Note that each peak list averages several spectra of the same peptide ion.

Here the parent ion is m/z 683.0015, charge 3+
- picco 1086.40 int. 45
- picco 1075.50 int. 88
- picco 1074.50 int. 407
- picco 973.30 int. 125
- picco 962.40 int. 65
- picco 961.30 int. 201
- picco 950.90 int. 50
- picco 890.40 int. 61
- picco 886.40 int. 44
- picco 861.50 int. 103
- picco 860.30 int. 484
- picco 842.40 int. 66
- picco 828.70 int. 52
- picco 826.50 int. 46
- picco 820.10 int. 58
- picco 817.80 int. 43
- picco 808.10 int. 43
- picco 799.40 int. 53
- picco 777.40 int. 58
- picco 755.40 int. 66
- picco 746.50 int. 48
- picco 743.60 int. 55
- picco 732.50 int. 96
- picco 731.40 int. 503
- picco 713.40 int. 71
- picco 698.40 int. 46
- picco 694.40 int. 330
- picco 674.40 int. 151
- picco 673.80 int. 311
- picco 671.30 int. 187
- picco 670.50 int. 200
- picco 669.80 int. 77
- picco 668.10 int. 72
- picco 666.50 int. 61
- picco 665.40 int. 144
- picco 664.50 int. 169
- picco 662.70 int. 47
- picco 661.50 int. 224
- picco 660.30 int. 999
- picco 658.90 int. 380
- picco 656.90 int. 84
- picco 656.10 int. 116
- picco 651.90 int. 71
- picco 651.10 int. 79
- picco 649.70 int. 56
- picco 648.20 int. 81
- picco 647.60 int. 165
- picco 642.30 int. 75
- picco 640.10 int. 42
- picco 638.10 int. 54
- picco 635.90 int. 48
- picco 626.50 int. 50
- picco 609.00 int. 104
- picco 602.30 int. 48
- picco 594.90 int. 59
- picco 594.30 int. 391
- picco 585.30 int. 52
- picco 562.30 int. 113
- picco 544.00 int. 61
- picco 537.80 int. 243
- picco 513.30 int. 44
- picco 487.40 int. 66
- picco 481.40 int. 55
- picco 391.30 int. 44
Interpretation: ADM(ox)VESQLAILEAPTADEK [almost certain, 99%]
Theoretical neutral mass: 2045.9827 Da
Cleavages seen: 10 of 18
From protein: Probable gluconokinase (SPAC4G9.12, Q10242)
Residues the ladder does not order: A1-V4, S6-Q7, P14-A16, D17-K19
Matched peaks: {"y3": 391.30, "y9^2": 487.40, "b10^2": 537.80, "b5": 562.30, "b11^2": 594.30, "y12^2": 635.90, "y6-H2O": 642.30, "b12^2": 658.90, "y6": 660.30, "b13^2": 694.40, "y7-H2O": 713.40, "y7": 731.40, "y7 13C": 732.50, "b7": 777.40, "y15^2": 808.10, "y8-H2O": 842.40, "y8": 860.30, "b8": 890.40, "b9": 961.30, "b9 13C": 962.40, "y9": 973.30, "b10": 1074.50, "b10 13C": 1075.50}

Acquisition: This one is from Schizosaccharomyces pombe. Which fragmentation method? CID. Fragment tolerance: 0.5 m/z.